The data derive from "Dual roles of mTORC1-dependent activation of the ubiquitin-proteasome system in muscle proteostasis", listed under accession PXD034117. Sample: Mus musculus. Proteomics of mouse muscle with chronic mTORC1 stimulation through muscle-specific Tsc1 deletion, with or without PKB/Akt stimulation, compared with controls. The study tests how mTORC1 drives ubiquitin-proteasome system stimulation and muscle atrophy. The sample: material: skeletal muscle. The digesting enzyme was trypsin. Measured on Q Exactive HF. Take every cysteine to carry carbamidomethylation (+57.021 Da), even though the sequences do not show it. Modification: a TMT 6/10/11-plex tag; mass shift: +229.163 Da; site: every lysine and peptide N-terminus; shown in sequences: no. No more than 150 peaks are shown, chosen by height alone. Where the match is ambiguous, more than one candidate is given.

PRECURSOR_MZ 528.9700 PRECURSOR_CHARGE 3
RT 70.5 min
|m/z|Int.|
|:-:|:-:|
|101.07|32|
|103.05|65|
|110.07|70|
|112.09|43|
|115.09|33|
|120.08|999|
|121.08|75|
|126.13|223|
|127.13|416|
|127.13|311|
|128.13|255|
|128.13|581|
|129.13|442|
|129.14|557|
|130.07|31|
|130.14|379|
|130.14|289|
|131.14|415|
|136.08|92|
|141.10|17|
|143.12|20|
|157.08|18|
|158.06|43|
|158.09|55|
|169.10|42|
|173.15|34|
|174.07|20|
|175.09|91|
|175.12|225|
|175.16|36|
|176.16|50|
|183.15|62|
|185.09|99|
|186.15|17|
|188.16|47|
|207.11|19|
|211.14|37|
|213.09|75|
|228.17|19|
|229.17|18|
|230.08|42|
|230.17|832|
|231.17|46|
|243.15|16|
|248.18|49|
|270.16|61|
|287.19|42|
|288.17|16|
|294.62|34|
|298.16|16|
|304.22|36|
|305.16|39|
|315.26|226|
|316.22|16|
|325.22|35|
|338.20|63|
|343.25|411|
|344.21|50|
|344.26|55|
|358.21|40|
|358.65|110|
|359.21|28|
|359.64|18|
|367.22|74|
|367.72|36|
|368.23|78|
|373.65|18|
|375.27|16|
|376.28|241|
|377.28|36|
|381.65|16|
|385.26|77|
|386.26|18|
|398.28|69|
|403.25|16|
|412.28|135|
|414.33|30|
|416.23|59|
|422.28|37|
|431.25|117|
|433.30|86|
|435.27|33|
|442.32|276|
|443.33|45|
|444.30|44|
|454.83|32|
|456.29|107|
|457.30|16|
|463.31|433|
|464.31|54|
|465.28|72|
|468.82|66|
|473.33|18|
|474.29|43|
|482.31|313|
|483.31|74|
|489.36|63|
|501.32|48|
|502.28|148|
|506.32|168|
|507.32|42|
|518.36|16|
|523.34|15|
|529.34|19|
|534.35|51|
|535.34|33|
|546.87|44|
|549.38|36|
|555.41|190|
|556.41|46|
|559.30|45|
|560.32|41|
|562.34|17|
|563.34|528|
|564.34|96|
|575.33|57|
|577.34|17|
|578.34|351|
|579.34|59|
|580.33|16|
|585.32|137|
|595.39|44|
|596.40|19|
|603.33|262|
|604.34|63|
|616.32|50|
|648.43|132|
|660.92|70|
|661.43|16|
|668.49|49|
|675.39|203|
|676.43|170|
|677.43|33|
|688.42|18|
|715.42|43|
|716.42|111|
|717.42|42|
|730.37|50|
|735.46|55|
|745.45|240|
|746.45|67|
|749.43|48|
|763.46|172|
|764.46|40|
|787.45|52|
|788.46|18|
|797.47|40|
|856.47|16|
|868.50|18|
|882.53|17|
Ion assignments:
376.28  y_1
463.31  y_2
578.34  y_3
675.39  y_4
338.20  y_4(2+)
343.25  b_1
506.32  b_2
563.34  b_3
676.43  b_4
763.46  b_5
560.32  y_3-H2O
745.45  b_5-H2O
315.26  a_1
648.43  a_4
735.46  a_5
185.09  internal PD-CO
213.09  internal PD
120.08  immonium F
136.08  immonium Y
230.17  intact tag
126.13  tag reporter
127.13  tag reporter
127.13  tag reporter
128.13  tag reporter
128.13  tag reporter
129.13  tag reporter
129.14  tag reporter
130.14  tag reporter
130.14  tag reporter
131.14  tag reporter
121.08  immonium F M+1
231.17  intact tag M+1
344.26  b_1 M+1
377.28  y_1 M+1
464.31  y_2 M+1
507.32  b_2 M+1
564.34  b_3 M+1
579.34  y_3 M+1
677.43  b_4 M+1
746.45  b_5-H2O M+1
764.46  b_5 M+1
Peptide matches:
1) IYGISFPDSK, probability 0.90
PTMs: only the fixed ones
Monoisotopic mass: 1583.8965 Da
Error: -5.2 ppm
Explained intensity: 63%
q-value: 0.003
From protein: Threonine--tRNA ligase 2, cytoplasmic (Tars3, Q8BLY2)
Location: 364-373
Taxon: Mus musculus
Residues the ladder does not order: none